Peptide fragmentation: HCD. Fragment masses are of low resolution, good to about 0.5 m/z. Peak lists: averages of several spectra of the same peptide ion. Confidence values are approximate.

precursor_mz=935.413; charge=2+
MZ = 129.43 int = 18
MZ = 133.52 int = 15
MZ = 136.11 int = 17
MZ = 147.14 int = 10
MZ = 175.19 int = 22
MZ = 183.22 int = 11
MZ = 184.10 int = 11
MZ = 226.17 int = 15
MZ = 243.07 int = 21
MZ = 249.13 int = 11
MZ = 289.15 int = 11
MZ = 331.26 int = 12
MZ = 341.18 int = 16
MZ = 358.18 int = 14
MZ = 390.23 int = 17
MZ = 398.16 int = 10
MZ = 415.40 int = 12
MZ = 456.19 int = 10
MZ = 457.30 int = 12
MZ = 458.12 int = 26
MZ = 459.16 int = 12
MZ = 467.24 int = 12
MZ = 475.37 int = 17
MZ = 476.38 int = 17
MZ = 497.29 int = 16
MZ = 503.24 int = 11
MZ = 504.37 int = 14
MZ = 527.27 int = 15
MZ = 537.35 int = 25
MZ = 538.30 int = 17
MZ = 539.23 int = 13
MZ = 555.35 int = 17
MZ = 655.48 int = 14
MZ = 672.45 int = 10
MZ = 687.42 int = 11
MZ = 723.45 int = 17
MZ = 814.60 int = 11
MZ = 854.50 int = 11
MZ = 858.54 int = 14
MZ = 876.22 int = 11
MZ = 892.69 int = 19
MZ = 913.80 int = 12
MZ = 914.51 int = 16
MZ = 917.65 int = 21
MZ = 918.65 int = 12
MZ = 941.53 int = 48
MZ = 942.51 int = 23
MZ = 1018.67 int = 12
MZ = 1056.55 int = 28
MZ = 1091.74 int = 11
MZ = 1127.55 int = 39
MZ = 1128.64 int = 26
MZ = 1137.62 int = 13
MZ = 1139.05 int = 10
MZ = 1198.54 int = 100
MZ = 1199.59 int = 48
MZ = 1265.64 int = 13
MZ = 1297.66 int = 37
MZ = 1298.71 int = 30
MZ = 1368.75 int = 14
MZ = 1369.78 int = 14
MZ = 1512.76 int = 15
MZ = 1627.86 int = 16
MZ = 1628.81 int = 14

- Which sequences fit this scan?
  NQDGSAVAADSMWFTNR
Estimated probability: 0.99

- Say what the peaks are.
  y1 = 175.19, y2 = 289.15, y3 = 390.23, y4 = 537.35, y5 = 723.45, y6 = 854.50, y7 = 941.53, y8 = 1056.55, y9 = 1127.55, y10 = 1198.54, y11 = 1297.66, y12 = 1368.75, y14 = 1512.76, y15 = 1627.86, b2 = 243.07, b3 = 358.18, b7 = 672.45, b2-17 = 226.17, b3-17 = 341.18, b4-17 = 398.16, b7-17 = 655.48, b6-18 or y9-18^2 = 555.35, y7 13C = 942.51, y9 13C = 1128.64, y10 13C = 1199.59, y11 13C = 1298.71, y12 13C = 1369.78, y15 13C = 1628.81

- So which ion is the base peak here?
  That's y10 at m/z 1198.54, in other words the last 10 residues (AADSMWFTNR), charge 1+.

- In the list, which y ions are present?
  y1, y2, y3, y4, y5, y6, y7, y8, y9, y10, y11, y12, y14 and y15.

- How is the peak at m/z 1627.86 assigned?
  m/z 1627.86 is due to y15, that is, the last 15 residues (DGSAVAADSMWFTNR), charge 1+.